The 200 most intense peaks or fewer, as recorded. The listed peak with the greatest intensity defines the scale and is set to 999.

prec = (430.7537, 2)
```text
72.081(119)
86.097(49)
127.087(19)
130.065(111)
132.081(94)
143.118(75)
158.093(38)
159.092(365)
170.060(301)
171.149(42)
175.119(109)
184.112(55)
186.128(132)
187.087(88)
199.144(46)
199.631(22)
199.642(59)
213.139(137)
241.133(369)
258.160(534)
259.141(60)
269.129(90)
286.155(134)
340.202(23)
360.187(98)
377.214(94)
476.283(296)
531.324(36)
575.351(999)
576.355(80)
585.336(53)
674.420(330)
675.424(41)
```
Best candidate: WVVVTTR - firm, 99%
Elemental formula: C40H65N11O10; Error: +1.5 ppm; Backbone bonds with an ion: 6 of 6; Cleavage: one end was not made by the enzyme; Residues whose order the peaks leave open: none
Peak labels: 72.08: imm V, 158.09: y1-NH3, 159.09: imm W, 171.15: int(VV-CO), 175.12: y1, 199.14: int(VV), 258.16: a2, 259.14: y2-NH3, 286.16: b2, 360.19: y3-NH3, 377.21: y3, 476.28: y4, 575.35: y5, 576.36: y5 M+1, 585.34: b5, 674.42: y6, 675.42: y6 M+1

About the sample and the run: The biological material was derived from Rattus norvegicus. Conditions of this sample: method: nanoLC-MS/MS, data-dependent acquisition, label-free. Proteolysis was carried out with trypsin.